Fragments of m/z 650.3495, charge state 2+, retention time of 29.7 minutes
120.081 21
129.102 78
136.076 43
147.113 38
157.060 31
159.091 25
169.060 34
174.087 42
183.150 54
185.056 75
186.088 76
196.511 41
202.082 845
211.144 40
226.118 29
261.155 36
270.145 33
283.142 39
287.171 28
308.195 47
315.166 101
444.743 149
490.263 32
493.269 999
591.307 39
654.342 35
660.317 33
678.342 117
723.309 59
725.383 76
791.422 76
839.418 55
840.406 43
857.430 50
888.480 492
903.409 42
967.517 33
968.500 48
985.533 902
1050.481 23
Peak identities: y1-H2O = 129.102; y1 = 147.113; a2 = 174.087; internal LP-CO = 183.150; b2-NH3 = 185.056; internal AN = 186.088; b2 = 202.082; internal LP = 211.144; y2 = 261.155; a3 = 287.171; internal LPP = 308.195; b3 = 315.166; y9++ = 444.743; y5 = 490.263; y10++ = 493.269; y6 = 591.307; y7 = 678.342; y8 = 791.422; y9 = 888.480; y10-H2O = 967.517; b10 = 968.500; y10 = 985.533
Assignment: SNLPPLSTSAANK (prob. 0.99)
Chemical formula: C55H94N16O20 | Theoretical neutral mass: 1298.6830 Da | Error: +1.1 ppm | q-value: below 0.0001 | Source protein: Mucin-7 protein (SMACR_00497, A0A8S9A2Q8) | Taxon: Sordaria macrospora | Order taken from the database: S1-N2, S9-A10

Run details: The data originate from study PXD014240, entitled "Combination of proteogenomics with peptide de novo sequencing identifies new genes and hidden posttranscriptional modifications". The analysed material came from Sordaria macrospora. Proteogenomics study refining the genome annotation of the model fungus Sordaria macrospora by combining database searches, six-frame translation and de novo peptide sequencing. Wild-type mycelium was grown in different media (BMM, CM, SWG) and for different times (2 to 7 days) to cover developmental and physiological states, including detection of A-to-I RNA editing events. Sample conditions: strain: R19027 (wild type); genotype: wild type; genome: PRJNA391581; material: mycelium; time: 7 days; medium: BMM liquid medium; method: trypsin digestion, pH 8. Cleaved with trypsin.